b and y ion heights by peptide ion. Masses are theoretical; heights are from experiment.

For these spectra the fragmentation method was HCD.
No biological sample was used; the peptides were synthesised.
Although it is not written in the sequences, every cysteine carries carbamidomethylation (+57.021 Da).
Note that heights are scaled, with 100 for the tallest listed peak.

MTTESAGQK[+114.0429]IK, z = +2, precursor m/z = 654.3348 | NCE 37
147.113 20 y1
233.095 23 b2
260.197 11 y2
334.143 3 b3
502.335 39 y3
630.393 14 y4
687.415 65 y5
758.452 49 y6
845.484 100 y7
974.527 33 y8
1075.574 41 y9
1176.622 12 y10

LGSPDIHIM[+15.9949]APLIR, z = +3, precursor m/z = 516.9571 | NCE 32
171.113 49 b2
175.119 17 y1
249.674 5 y4^2
258.145 15 b3
288.203 3 y2
401.287 2 y3
415.252 3 y7^2
470.225 6 b5
483.781 49 y8^2
498.340 27 y4
540.323 49 y9^2
569.377 24 y5
597.837 25 y10^2
646.363 100 y11^2
689.879 31 y12^2
716.412 41 y6
718.390 68 y13^2
720.367 8 b7
829.496 36 y7
966.555 24 y8
1079.639 3 y9
1194.666 2 y10
1261.661 1 b12

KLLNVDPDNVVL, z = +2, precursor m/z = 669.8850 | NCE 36
132.102 8 y1
231.170 32 y2
242.186 4 b2
342.208 2 b6^2
355.270 9 b3
469.313 4 b4
505.269 3 b9^2
554.803 6 b10^2
568.382 24 b5
683.409 81 b6
780.461 4 b7
895.488 45 b8
1009.531 100 b9
1108.600 30 b10

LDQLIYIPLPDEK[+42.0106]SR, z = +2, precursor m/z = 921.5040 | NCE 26
357.177 17 b3
470.261 21 b4
561.299 3 y4
583.345 12 b5
746.408 20 b6
773.379 7 y6
859.492 9 b7
886.463 1 y7
983.516 100 y8
1096.600 18 y9
1259.663 34 y10
1372.747 8 y11
1485.831 1 y12

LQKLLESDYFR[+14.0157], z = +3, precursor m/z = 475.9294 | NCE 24
189.135 7 y1
242.150 21 b2
250.137 6 y3^2
298.710 3 b5^2
307.650 4 y4^2
336.203 29 y2
351.166 11 y5^2
363.231 12 b6^2
370.245 7 b3
406.747 4 b7^2
415.688 2 y6^2
464.261 27 b8^2
483.329 15 b4
499.266 56 y3
528.772 1 y8^2
592.819 100 y9^2
596.413 10 b5
614.293 37 y4
656.848 64 y10^2
701.325 78 y5
725.456 9 b6
830.368 29 y6
927.515 6 b8
943.452 12 y7
1056.536 12 y8

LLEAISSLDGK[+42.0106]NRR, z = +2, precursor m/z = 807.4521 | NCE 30
175.119 12 y1
227.175 22 b2
356.218 14 b3
427.255 38 b4
537.786 4 y9^2
540.339 15 b5
627.371 4 b6
629.847 35 y11^2
672.390 100 y5
694.368 11 y12^2
714.403 3 b7
750.910 4 y13^2
942.514 19 b9
1439.785 3 b13

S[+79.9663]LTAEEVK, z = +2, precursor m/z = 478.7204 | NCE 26
147.113 44 y1
246.181 100 y2
281.090 17 b2
375.224 11 y3
382.137 13 b3
504.266 28 y4
575.304 53 y5
676.351 98 y6

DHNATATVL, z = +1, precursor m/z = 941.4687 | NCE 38
253.093 100 b2
367.136 54 b3
438.173 24 b4
539.221 7 b5
610.258 4 b6
711.306 2 b7

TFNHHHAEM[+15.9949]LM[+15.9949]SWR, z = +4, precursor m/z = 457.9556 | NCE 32
175.119 24 y1
224.619 1 y3^2
249.123 6 b2
298.136 4 y4^2
325.479 7 b8^3
361.198 25 y2
363.166 1 b3
374.491 11 b9^3
387.675 8 b6^2
423.194 12 b7^2
448.230 96 y3
487.715 73 b8^2
489.552 2 y11^3
500.225 7 b4
527.566 2 y12^3
528.236 2 y8^2
552.234 9 b13^3
561.233 100 b9^2
595.266 20 y4
596.766 1 y9^2
617.775 14 b10^2
637.284 9 b5
708.350 2 y5
774.343 6 b6
845.380 2 b7
974.423 3 b8

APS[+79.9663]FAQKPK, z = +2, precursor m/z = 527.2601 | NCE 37
147.113 27 y1
169.097 34 b2
244.166 100 y2
286.182 4 y5^2
336.096 9 b3
359.716 3 y6^2
372.261 34 y3
483.164 2 b4
491.742 8 y8^2
500.319 31 y4
554.201 2 b5
571.356 56 y5
682.260 2 b6
718.425 51 y6
885.423 13 y7

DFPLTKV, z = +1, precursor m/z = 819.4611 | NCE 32
246.181 33 y2
263.103 25 b2
347.229 48 y3
360.155 54 b3
460.313 6 y4
473.239 16 b4
557.366 100 y5
574.287 14 b5
702.382 2 b6
704.434 23 y6

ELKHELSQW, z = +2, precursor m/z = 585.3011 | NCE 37
205.097 100 y1
243.134 14 b2
333.156 9 y2
371.229 7 b3
400.190 9 y6^2
419.227 10 b7^2
483.256 4 b8^2
508.288 37 b4
637.330 55 b5
750.414 29 b6
799.373 10 y6
837.446 23 b7
927.468 9 y7
965.505 15 b8